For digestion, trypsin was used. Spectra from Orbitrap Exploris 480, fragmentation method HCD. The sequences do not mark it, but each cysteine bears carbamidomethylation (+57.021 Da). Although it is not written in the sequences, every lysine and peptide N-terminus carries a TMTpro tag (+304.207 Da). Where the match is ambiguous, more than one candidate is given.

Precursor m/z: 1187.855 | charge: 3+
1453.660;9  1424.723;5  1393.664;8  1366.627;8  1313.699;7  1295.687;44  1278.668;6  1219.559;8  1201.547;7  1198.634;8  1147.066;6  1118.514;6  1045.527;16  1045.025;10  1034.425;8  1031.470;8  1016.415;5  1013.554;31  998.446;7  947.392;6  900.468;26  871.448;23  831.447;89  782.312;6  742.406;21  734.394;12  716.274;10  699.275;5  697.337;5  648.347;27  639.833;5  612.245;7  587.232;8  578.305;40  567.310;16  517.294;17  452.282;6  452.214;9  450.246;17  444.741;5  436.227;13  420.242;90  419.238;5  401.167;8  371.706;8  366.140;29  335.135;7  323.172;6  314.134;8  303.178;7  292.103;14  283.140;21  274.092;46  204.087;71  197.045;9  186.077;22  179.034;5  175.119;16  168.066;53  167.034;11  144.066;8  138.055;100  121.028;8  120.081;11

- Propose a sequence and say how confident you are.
  DPPQECSTFSPTDSGEEPGQLS[Phospho]PGVQFQR - high, 90%

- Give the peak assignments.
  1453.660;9 [b10+]  1424.723;5 [y13-H3PO4+]  1393.664;8 [y12+]  1366.627;8 [b9+]  1313.699;7 [unknown]  1295.687;44 [y12-H3PO4+]  1278.668;6 [unknown]  1219.559;8 [b8+]  1201.547;7 [b8-H2O+]  1198.634;8 [y11-H3PO4+]  1147.066;6 [unknown]  1118.514;6 [b7+]  1045.527;16 [unknown]  1045.025;10 [unknown]  1034.425;8 [unknown]  1031.470;8 [b6+]  1016.415;5 [unknown]  1013.554;31 [y9-H3PO4+]  998.446;7 [y8+]  947.392;6 [unknown]  900.468;26 [y8-H3PO4+]  871.448;23 [b5+]  831.447;89 [y7+]  782.312;6 [unknown]  742.406;21 [b4+]  734.394;12 [y6+]  716.274;10 [unknown]  699.275;5 [PPQECS internal]  697.337;5 [y12++]  648.347;27 [y12-H3PO4++]  639.833;5 [unknown]  612.245;7 [PPQEC internal]  587.232;8 [PTDSGE internal]  578.305;40 [y4+]  567.310;16 [unknown]  517.294;17 [b2+]  452.282;6 [unknown]  452.214;9 [PPQE internal]  450.246;17 [y3+]  444.741;5 [unknown]  436.227;13 [unknown]  420.242;90 [b1+]  419.238;5 [unknown]  401.167;8 [SPTD internal]  371.706;8 [unknown]  366.140;29 [unknown]  335.135;7 [unknown]  323.172;6 [PPQ internal]  314.134;8 [PTD internal]  303.178;7 [y2+]  292.103;14 [unknown]  283.140;21 [PGQ internal]  274.092;46 [unknown]  204.087;71 [unknown]  197.045;9 [unknown]  186.077;22 [unknown]  179.034;5 [unknown]  175.119;16 [y1+]  168.066;53 [unknown]  167.034;11 [unknown]  144.066;8 [unknown]  138.055;100 [unknown]  121.028;8 [unknown]  120.081;11 [imm(F)]

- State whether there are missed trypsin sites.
  There are none.

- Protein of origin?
  Cyclin-dependent kinase 18 (CDK18, Q07002), residues 53 to 81.

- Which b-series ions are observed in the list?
  b1, b2, b4, b5, b6, b7, b8, b9 and b10.

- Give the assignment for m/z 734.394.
  m/z 734.394, ion y6+, the last 6 residues (GVQFQR), charge 1+.